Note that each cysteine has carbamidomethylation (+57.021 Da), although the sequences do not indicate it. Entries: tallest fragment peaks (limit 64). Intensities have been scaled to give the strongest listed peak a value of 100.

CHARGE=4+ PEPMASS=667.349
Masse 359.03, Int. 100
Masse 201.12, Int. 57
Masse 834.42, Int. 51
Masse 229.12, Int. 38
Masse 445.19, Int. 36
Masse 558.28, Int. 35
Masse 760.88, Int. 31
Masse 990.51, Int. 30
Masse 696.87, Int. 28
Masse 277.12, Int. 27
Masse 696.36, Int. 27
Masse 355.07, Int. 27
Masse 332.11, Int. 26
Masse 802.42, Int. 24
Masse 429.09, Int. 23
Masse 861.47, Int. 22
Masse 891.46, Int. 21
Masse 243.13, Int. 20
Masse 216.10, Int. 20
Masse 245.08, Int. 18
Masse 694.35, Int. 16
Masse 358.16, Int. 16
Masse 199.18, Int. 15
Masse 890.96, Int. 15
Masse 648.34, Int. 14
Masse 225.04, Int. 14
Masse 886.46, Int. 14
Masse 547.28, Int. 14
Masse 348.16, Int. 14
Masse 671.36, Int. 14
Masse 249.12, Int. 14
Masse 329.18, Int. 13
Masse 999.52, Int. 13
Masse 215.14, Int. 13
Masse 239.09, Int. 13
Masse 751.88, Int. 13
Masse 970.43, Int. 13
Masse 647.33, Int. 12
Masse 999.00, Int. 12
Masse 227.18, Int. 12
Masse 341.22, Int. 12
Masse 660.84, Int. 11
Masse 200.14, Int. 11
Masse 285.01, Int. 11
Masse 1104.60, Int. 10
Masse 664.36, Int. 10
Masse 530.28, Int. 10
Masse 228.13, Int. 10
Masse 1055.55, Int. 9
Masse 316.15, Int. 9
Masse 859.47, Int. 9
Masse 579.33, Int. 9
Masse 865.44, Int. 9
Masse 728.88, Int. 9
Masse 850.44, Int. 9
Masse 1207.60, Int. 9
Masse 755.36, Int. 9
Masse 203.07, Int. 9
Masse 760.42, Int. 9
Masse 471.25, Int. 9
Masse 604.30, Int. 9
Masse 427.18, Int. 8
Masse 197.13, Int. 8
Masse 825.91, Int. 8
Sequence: ISEDILSQIFQALDDLEKEM[Oxidation]GKK
Confidence in the match: 0.90
Also possible: -
Modifications: oxidation on M20; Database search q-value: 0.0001; Neutral mass: 2665.367 Da; Order not shown by the fragments: I1-S2, E3-D4, S7-Q8, Q11-D14, D15-L16, E17-K23
Peak annotations:
b2 201.12
int. LSQ 329.18
int. SED 332.11
int. EDI 358.16
b4-H2O 427.18
b4 445.19
a5 530.28
y9^2 547.28
b5 558.28
b6 671.36
y13-CH4SO^2 728.88
y13-H2O^2 751.88
y13^2 760.88
y14-CH4SO^2 802.42
y14-NH3^2 825.91
y14^2 834.42
y7 865.44
b8 886.46
y15^2 890.96
y15^2 M+1 891.46
Probably mixed in: DLIETIEETLR [z=2] - b2 229.12, b4 471.25, y5 647.33, y6 760.42, y7 861.47, y8 990.51

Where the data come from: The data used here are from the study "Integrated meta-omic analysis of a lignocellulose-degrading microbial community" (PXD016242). Recorded for this sample: organism: SEM1b microbial consortium (Ruminiclostridium thermocellum, Coprothermobacter proteolyticus, Methanothermobacter thermautotrophicus and others); material: cells from culture; medium: spruce cellulose medium; time: 23 h. Digestion protease: trypsin. Run on Q Exactive, fragmented with HCD.